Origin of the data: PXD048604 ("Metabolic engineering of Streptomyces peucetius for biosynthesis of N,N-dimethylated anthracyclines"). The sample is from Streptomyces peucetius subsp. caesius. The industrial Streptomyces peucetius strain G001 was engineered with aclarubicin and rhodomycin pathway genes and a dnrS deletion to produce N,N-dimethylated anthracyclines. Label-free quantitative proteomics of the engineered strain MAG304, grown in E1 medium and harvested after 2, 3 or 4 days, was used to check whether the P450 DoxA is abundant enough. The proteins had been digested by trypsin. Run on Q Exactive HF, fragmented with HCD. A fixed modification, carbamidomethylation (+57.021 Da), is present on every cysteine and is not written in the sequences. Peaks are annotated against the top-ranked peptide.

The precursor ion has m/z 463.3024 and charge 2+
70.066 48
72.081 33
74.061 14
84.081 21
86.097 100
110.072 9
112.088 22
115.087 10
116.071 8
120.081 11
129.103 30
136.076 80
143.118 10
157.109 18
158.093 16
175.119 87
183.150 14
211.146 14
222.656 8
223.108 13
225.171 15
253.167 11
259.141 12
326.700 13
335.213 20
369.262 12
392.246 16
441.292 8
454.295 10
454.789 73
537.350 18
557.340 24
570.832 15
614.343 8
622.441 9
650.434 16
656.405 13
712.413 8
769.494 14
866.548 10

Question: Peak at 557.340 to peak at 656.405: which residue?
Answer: Delta = 99.065; match: valine (V) (residue mass 99.068).

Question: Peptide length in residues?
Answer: Length: 8 residues.

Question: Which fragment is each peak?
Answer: y1 +R 175.119; y5 557.340; y6 +V 656.405; y7 +L 769.494; b3 +RLV 369.262; b5 +PA 537.350; b6 +L 650.434; y1-H2O 157.109; y1-NH3 158.093; y2-NH3 259.141; b2-NH3 253.167; a6 622.441; p-H2O^2+ 454.295; p-NH3^2+ 454.789; immonium P 70.066; immonium V 72.081; immonium T 74.061; immonium L/I 86.097; immonium R-NH3 112.088

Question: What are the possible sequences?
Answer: RLVPALTR
Estimated confidence: very strong

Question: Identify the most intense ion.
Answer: The peak at m/z 86.097 comes from immonium L/I, that is, the immonium ion of leucine or isoleucine.

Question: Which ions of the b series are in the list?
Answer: b3, b5 and b6.

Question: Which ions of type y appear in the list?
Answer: y1, y5, y6 and y7.